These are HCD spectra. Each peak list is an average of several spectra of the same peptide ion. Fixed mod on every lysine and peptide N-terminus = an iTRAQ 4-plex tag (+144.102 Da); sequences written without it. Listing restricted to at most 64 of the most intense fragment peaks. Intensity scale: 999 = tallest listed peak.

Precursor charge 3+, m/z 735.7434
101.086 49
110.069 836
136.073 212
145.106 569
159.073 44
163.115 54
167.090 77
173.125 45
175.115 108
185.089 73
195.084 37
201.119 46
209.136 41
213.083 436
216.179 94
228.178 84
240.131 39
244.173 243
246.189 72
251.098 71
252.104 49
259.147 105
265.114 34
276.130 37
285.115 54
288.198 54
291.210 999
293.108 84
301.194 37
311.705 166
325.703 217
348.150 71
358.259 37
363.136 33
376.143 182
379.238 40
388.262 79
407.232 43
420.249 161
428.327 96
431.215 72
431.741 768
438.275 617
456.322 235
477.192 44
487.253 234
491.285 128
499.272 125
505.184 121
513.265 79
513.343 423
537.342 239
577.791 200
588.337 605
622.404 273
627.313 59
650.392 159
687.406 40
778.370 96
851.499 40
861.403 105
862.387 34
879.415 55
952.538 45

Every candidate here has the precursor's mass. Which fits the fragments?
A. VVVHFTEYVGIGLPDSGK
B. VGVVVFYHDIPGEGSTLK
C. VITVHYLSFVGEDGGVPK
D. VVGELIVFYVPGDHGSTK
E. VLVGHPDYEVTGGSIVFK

E, namely VLVGHPDYEVTGGSIVFK. The matched b and y ions number 2 for A, 3 for B, 4 for C, 2 for D and 12 for E.

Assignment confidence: secure, 99%
What each peak is:
- imm. H, 110.069
- imm. Y, 136.073
- whole tag, 145.106
- int. TG, 159.073
- int. GH-28, 167.090
- int. VT-28, 173.125
- int. PD-28, 185.089
- int. GH, 195.084
- int. VT, 201.119
- int. PD, 213.083
- a1, 216.179
- b1, 244.173
- int. YE-28, 265.114
- y1, 291.210
- int. YE, 293.108
- b5^2, 325.703
- int. PDY, 376.143
- int. LVGH, 407.232
- a3, 428.327
- b7^2, 431.741
- y2, 438.275
- b3, 456.322
- int. PDYE, 505.184
- b4, 513.343
- y3, 537.342
- b9^2, 577.791
- a5, 622.404
- b5, 650.392
- y7, 851.499
- y8, 952.538